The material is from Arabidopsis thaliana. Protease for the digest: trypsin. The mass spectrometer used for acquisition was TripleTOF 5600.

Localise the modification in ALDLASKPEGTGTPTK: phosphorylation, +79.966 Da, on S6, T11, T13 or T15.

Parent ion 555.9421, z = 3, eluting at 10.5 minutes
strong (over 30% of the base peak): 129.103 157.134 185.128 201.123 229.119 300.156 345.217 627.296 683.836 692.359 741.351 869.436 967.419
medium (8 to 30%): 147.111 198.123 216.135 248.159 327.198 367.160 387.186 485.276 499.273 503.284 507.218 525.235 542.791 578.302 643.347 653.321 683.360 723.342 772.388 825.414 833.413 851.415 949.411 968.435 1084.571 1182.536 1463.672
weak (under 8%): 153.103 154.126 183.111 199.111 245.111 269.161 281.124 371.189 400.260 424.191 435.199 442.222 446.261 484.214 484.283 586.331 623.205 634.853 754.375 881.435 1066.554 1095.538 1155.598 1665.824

Localized to T11: ALDLASKPEGT[+79.9663]GTPTK. Putting the modification on T11 matches y4 at 446.261 and y5 at 503.284; putting it on T13 does not. y2 at 248.159, y3 at 345.217 and y5 at 503.284 can be explained by T11 but not by T15. Take y9 2+ at 484.214 and y9 at 967.419: this evidence fits T11 and not S6.

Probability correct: 98%
Peak annotations: y1-H2O at 129.103 | y1 at 147.111 | a2 at 157.134 | b2 at 185.128 | int SK-H2O at 198.123 | int LD-CO at 201.123 | int SK at 216.135 | int LD at 229.119 | y2 at 248.159 | b3 at 300.156 | y3-H2O at 327.198 | y3 at 345.217 | int DLAS at 387.186 | y4 at 446.261 | y9 2+ at 484.214 | b5 at 484.283 | y5-H2O at 485.276 | y10-H3PO4 2+ at 499.273 | y5 at 503.284 | y11-H3PO4 2+ at 542.791 | y12-H3PO4 2+ at 578.302 | int PEGT[+79.9663]GT at 623.205 | y12 2+ at 627.296 | y13-H3PO4 2+ at 634.853 | y7-H3PO4 at 643.347 | y13 2+ at 683.836 | y14-H3PO4 2+ at 692.359 | y14 2+ at 741.351 | y8-H3PO4 at 772.388 | precursor 2+ at 833.413 | y9-H3PO4 at 869.436 | y9-H2O at 949.411 | y9 at 967.419 | y11-H3PO4 at 1084.571 | y12-H3PO4 at 1155.598 | y11 at 1182.536 | y14-H2O at 1463.672 | precursor at 1665.824